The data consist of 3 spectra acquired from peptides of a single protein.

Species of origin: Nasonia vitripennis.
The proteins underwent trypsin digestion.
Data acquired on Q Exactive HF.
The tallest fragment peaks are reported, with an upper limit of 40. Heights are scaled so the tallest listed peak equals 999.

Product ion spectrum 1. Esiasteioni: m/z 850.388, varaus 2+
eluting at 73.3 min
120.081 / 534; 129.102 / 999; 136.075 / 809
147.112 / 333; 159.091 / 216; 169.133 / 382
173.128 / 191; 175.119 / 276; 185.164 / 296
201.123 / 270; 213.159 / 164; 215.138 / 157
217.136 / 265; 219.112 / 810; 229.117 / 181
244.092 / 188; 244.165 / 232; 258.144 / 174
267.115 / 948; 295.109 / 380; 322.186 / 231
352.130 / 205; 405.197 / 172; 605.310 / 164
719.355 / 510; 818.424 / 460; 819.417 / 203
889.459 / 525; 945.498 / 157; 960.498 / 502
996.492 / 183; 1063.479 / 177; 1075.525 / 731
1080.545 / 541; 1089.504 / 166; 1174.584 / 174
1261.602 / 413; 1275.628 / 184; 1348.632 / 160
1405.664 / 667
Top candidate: YMGSWDAAVNSLEEK
Estimated confidence: 0.99
Matched peaks:
129.102 → y1-H2O
136.075 → immonium Y
147.112 → y1
159.091 → immonium W
173.128 → internal SL-CO
201.123 → internal SL
258.144 → y2-H2O
267.115 → a2
295.109 → b2
352.130 → b3
405.197 → y3
605.310 → y5
719.355 → y6
818.424 → y7
889.459 → y8
960.498 → y9
1075.525 → y10
1261.602 → y11
1348.632 → y12
1405.664 → y13

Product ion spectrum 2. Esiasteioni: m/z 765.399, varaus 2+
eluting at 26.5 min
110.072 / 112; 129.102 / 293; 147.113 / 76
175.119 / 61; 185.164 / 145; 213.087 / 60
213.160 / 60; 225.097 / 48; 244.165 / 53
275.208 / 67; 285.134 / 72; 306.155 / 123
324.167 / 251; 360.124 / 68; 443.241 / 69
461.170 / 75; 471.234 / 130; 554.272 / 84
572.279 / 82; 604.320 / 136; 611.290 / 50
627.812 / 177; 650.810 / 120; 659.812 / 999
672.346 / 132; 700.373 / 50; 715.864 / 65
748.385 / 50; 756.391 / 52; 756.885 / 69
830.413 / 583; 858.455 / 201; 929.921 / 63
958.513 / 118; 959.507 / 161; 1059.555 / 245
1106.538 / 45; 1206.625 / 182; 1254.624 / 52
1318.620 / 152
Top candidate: VSHFTKPEPFANR
Estimated confidence: 0.99
Matched peaks:
110.072 → immonium H
175.119 → y1
225.097 → internal SH
285.134 → internal HF
306.155 → b3-H2O
324.167 → b3
443.241 → a4
471.234 → b4
554.272 → b5-H2O
572.279 → b5
604.320 → y5
672.346 → y11++
700.373 → b6
715.864 → y12++
756.391 → parent-H2O++
756.885 → parent-NH3++
830.413 → y7
958.513 → y8
1059.555 → y9
1206.625 → y10
Apparently also in the isolation window: IVPDM[+15.9949]TPEEVEKK (2+, m/z 765.89): y1 147.113, b2 213.160, y2 275.208, y7 858.455, y8 959.507, y9 1106.538, y11 1318.620

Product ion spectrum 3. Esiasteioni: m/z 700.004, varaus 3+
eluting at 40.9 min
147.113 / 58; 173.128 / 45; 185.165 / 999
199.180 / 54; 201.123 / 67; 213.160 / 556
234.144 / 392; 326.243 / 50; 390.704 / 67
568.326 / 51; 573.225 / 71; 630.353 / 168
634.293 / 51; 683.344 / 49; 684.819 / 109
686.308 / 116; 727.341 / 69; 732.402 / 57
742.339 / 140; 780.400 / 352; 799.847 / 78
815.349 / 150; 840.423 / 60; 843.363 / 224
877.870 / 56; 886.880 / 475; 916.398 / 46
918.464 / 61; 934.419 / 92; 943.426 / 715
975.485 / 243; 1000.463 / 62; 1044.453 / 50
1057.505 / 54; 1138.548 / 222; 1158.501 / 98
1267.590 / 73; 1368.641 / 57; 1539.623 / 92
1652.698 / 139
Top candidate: VILSSDDTEYGGENRIDSK
Estimated confidence: 0.99
Matched peaks:
147.113 → y1
173.128 → internal LS-CO
185.165 → a2
201.123 → internal LS
213.160 → b2
234.144 → y2
326.243 → b3
634.293 → y11++
684.819 → y12++
732.402 → y6
742.339 → y13++
799.847 → y14++
843.363 → y15++
877.870 → y16-H2O++
886.880 → y16++
918.464 → y8
934.419 → y17-H2O++
943.426 → y17++
975.485 → y9
1138.548 → y10
1267.590 → y11
1368.641 → y12
Apparently also in the isolation window: HGAFC[+57.0215]LETQNYPDAVNHK (3+, m/z 700.99): b5 573.225, y6 683.344, b6 686.308, y7 780.400, b7 815.349, b8 916.398, b9 1044.453, y9 1057.505, b10 1158.501

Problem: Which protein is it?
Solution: 1,4-alpha-glucan branching enzyme (100118463, A0A7M7H6I2).

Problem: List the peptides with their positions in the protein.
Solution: YMGSWDAAVNSLEEK (574-588), VILSSDDTEYGGENRIDSK (643-661), VSHFTKPEPFANR (662-674).

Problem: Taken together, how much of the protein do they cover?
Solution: 7%, that is 47 of 694 residues.